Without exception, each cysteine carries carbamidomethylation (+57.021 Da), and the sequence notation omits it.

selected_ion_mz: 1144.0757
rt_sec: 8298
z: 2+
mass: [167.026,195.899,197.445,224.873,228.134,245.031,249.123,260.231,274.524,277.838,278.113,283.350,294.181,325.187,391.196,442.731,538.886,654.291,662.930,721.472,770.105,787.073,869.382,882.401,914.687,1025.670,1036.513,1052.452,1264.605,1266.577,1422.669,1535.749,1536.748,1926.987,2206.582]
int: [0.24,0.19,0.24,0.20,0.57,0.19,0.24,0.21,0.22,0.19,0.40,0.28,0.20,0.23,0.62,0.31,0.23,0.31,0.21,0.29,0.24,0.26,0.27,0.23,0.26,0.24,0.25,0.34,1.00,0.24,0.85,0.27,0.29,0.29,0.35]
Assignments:
228.134	b2
294.181	y2
325.187	int. PVQ
391.196	b3
654.291	y5
869.382	y7
1264.605	y11
1422.669	y13
1535.749	y14
1536.748	y14 iso1
Ranking:
#1 INYLTFIGTPVQATNMNDFK (0.90)
Modified residues: none
Elemental formula: C104H159N25O31S
Matched intensity: 42%
Bonds covered: 8 of 19
Protein: Thioredoxin-like protein 1 (txnl1, A0A8C4DQ79)
Position in protein: 260-279
Measured neutral mass: 2286.137 Da
Residues whose order the peaks leave open: I1-N2, L4-F6, G8-T9, P10-A13, T14-N15, M16-D18, F19-K20

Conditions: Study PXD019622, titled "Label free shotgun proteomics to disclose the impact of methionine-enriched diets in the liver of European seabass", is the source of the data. The biological source of the sample is Dicentrarchus labrax. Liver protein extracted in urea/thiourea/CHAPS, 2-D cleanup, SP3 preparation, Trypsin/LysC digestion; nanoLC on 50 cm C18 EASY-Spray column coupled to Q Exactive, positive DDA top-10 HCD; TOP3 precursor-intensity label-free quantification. Conditions of this sample: material: liver; time: 85 days of feeding. The peptides result from digestion with trypsin. Spectra from Q Exactive.